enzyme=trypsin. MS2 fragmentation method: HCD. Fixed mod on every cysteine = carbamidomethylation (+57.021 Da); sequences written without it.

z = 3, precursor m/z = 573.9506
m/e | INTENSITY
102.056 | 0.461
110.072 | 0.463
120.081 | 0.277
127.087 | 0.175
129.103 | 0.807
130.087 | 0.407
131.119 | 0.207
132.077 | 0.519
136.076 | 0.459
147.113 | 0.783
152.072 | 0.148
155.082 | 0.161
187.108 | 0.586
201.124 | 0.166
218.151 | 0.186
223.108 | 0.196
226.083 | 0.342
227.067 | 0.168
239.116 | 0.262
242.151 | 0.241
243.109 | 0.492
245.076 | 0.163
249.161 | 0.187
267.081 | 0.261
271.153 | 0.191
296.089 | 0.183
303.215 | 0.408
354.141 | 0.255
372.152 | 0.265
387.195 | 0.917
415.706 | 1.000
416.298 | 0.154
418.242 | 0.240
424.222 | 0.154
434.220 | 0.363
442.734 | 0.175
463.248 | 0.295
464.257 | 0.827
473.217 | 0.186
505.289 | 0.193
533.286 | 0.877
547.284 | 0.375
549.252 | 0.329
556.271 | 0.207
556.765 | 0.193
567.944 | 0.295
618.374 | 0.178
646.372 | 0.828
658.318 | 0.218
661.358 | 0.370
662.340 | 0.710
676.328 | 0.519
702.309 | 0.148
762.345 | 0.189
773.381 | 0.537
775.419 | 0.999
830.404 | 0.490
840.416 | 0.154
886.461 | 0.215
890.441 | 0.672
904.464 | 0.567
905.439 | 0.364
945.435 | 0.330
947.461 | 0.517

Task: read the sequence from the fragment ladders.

The precursor sits at m/z 573.9506 with charge 3+, so the neutral mass is 1718.830 Da.

y ions read from the C-terminal end; the starting point is water plus a proton (19.018):
y1 147.113: +128.095 = K
y2 303.215: +156.102 = R
y3 418.242: +115.027 = D
y4 547.284: +129.042 = E
y5 676.328: +129.044 = E
y6 773.381: +97.053 = P
y7 830.404: +57.023 = G
y8 945.435: +115.031 = D
Final y -> MH+: 774.40 = a gap, left open

b ladder from the N-terminus, baseline proton = 1.007:
b2 271.153: +270.146 = maybe N + R; order not shown
b3 434.220: +163.067 = Y
b4 533.286: +99.066 = V
b5 646.372: +113.086 = L/I
b6 775.419: +129.047 = E
b7 890.441: +115.022 = D
b8 947.461: +57.020 = G

Together the steps give [270.146]YVLEDGPEEDRK, with each open stretch written as its mass. L = Leu or Ile.

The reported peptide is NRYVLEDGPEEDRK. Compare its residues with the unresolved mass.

- NR: calculated 270.144, observed 270.146
Calculated mass 1718.822 Da; observed 1718.830 Da.

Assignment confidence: 99%
Peak assignments:
102.06  imm. E
127.09  internal-GP-CO
129.10  y1-H2O
130.09  y1-NH3
136.08  imm. Y
147.11  y1
155.08  internal-GP
227.07  internal-ED-H2O
245.08  internal-ED
271.15  b2
303.22  y2
387.20  y6++
415.71  y7++
418.24  y3
434.22  b3
473.22  y8++
505.29  a4
533.29  b4
547.28  y4
567.94  precursor-H2O+++
618.37  a5
646.37  b5
658.32  y5-H2O
676.33  y5
773.38  y6
775.42  b6
830.40  y7
890.44  b7
945.44  y8
947.46  b8